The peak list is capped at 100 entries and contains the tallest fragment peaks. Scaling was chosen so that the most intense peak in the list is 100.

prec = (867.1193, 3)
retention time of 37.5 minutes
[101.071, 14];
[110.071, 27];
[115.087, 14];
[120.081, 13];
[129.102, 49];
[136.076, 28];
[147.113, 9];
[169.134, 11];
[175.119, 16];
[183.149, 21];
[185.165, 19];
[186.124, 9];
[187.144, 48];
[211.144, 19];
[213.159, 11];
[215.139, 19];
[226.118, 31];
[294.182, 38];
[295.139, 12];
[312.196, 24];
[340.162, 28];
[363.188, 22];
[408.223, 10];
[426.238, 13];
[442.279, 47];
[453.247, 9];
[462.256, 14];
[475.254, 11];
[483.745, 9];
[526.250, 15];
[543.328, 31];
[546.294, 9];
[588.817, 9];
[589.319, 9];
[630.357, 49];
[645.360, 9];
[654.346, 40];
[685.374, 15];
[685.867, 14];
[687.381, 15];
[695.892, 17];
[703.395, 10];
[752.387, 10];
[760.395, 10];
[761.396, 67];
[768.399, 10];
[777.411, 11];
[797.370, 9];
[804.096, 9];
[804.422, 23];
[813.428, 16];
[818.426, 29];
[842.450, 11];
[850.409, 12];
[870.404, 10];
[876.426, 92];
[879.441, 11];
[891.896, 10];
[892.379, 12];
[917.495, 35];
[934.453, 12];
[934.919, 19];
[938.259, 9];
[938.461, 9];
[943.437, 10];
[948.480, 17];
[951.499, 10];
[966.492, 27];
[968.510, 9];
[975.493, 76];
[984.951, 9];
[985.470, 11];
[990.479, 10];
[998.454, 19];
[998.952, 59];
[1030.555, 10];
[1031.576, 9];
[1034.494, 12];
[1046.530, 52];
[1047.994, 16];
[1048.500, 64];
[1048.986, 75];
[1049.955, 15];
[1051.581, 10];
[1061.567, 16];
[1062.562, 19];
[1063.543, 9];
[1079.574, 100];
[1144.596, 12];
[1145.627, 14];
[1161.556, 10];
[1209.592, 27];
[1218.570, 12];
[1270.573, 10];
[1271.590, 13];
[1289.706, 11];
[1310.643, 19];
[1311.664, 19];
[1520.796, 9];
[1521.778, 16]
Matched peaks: y1 +R = 175.119, y4 +PVA = 442.279, y5 +T = 543.328, y6 +S = 630.357, y7 +M = 761.396, y8 +D = 876.426, y9 +V = 975.493, y10 +A = 1046.530, y11 +Y = 1209.592, y12 +T = 1310.643, y14 +PL = 1520.796, b6 = 654.346, b10 = 966.492, b10^2 = 483.745, b11 +L = 1079.574, b12^2 +P = 588.817, b13 +L = 1289.706, b13^2 = 645.360, b14^2 +T = 695.892, b15^2 +Y = 777.411, y14-NH3^2 = 752.387, b8-H2O = 804.422, b10-H2O = 948.480, b11-H2O = 1061.567, b11-NH3 = 1062.562, b15-H2O^2 = 768.399, a11 = 1051.581, IP-CO internal = 183.149, IP internal = 211.144, PAG internal = 226.118, PAGSL internal = 426.238, PLTY internal = 475.254, PGEEI internal = 526.250, PLTYA internal = 546.294, immonium Y = 136.076, b12^2 iso1 = 589.319
Peptide matches:
  KPGEEIPAGSLPLTYAVDMSTPVAR [near certain]
Modified residues: none
Formula: C115H187N29O37S
Mass error: -0.1 ppm
Matched intensity: 46%
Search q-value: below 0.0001
Neutral mass: 2598.336 Da
Likely interfering peptide: TLSSGRASYSMEPSHFEQVPQNLVDQIVSEK (4+), giving y1 = 147.113, b2 = 215.139, y3 = 363.188, y4 = 462.256, y6 = 703.395, b8 = 760.395, y7 = 818.426, y8 = 917.495, b12 = 1270.573

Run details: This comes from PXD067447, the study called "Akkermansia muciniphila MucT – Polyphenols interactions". Organism of origin: Akkermansia muciniphila ATCC BAA-835. The sample: strain: MucT (ATCC BAA-835); material: cells; medium: basal medium; treatment: vehicle control; time: 21 h. For digestion, trypsin was used. Acquisition details: instrument Orbitrap Exploris 480, fragmentation HCD.